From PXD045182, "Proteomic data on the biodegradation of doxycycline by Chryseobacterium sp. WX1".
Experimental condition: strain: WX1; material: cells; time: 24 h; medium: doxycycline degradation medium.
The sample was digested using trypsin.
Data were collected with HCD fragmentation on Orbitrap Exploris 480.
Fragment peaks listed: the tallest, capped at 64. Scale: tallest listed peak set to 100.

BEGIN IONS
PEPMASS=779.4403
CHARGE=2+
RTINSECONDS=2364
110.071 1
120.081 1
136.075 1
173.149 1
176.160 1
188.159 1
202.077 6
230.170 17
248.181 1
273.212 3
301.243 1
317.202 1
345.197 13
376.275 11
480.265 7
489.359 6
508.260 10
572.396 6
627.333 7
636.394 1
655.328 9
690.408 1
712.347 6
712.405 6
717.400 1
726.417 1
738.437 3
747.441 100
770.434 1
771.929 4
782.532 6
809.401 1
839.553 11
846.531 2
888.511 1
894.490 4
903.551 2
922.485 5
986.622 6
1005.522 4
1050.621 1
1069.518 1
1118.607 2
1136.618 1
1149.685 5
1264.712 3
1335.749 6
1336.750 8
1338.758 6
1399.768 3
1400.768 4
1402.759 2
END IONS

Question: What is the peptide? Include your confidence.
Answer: [TMT6plex]-DYFGPLM[Oxidation]LK[TMT6plex] - near certain, 99%

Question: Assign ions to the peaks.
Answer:
- imm(F), 120.081
- imm(Y), 136.075
- whole tag, 230.170
- a1, 317.202
- b1, 345.197
- y1, 376.275
- a2, 480.265
- y2, 489.359
- b2, 508.260
- y3-CH4SO, 572.396
- a3, 627.333
- y3, 636.394
- b3, 655.328
- b4, 712.347
- parent-CH4SO^2, 747.441
- parent-H2O^2, 770.434
- y5-CH4SO, 782.532
- b5, 809.401
- y6-CH4SO, 839.553
- y5, 846.531
- a6, 894.490
- y6, 903.551
- b6, 922.485
- y7-CH4SO, 986.622
- b7-CH4SO, 1005.522
- y7, 1050.621
- b7, 1069.518
- b8-CH4SO, 1118.607
- y8-CH4SO, 1149.685

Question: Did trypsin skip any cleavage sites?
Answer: None were missed.

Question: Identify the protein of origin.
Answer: NADP-dependent malic enzyme (EG352_18195, A0AAD0YXY6, Chryseobacterium indologenes), residues 540 to 548; number of other genes with the same peptide: 4.